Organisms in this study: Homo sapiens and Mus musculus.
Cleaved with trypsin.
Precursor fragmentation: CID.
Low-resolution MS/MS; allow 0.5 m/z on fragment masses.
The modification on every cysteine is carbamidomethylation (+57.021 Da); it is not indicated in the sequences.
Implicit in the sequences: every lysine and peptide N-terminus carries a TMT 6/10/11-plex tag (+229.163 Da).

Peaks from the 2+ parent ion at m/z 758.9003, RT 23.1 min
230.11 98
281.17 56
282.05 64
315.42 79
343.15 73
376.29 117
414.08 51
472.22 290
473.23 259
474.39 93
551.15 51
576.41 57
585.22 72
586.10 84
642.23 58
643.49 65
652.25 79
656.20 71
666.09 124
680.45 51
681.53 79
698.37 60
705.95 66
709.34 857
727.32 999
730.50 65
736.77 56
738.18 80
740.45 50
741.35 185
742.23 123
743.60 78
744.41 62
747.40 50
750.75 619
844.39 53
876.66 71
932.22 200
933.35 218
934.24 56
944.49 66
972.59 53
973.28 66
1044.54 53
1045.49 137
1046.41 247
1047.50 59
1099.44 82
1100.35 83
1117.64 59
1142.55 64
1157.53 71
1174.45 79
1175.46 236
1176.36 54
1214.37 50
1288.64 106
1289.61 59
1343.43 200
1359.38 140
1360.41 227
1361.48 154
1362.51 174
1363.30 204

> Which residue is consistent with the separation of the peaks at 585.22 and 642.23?
The observed gap, 57.01, agrees with the residue mass of glycine (G), 57.02.

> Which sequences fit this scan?
  LELGNSQQNER (98%)

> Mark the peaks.
932.22 y8
1045.49 y9
1174.45 y10
343.15 b1
472.22 b2
585.22 b3
642.23 b4
1099.44 b8
656.20 y5-H2O
1157.53 y10-NH3
738.18 b5-H2O
750.75 precursor-NH3 2+